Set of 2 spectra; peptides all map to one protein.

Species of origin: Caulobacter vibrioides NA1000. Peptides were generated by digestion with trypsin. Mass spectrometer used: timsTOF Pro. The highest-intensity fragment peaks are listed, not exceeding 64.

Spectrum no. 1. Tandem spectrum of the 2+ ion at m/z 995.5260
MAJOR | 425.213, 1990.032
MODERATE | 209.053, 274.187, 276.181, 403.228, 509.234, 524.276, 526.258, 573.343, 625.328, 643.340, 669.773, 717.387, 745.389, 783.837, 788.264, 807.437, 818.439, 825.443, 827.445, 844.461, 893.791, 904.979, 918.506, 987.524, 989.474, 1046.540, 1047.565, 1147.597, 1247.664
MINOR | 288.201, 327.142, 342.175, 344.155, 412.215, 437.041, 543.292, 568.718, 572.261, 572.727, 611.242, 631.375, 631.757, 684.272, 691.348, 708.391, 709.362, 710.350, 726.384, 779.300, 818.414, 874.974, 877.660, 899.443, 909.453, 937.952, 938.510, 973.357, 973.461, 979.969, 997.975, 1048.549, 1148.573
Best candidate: NQTVTVTVTEVTSGGIEVR
Posterior probability: 99%
Assignments: 274.187 is y2, 344.155 is b3, 403.228 is y3, 425.213 is b4-H2O, 526.258 is b5-H2O, 573.343 is y5, 625.328 is b6-H2O, 643.340 is b6, 717.387 is y7, 726.384 is b7-H2O, 818.439 is y8, 825.443 is b8-H2O, 938.510 is y18^2, 1046.540 is y10, 1147.597 is y11, 1990.032 is prec

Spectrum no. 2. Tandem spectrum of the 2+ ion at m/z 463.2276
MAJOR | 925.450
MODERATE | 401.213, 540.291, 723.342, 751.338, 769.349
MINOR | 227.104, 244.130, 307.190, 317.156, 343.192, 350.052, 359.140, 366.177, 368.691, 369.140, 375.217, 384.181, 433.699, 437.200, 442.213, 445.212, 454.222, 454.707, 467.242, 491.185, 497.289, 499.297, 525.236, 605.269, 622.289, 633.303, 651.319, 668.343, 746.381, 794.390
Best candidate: (-17.03)-QEQRPER
Posterior probability: 99%
Assignments: 343.192 is y5^2, 369.140 is b3, 384.181 is y3-NH3, 401.213 is y3, 454.222 is prec-H2O^2, 454.707 is prec-NH3^2, 525.236 is b4, 540.291 is y4-NH3, 605.269 is b5-NH3, 622.289 is b5, 668.343 is y5-NH3, 723.342 is a6, 751.338 is b6, 925.450 is prec

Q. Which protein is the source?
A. 30S ribosomal protein S1 (CCNA_03702, A0A0H3CCW5).

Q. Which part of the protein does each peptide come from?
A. NQTVTVTVTEVTSGGIEVR (459-477), QEQRPER (499-505).

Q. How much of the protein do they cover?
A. Coverage: 26 of 569 residues, 5%.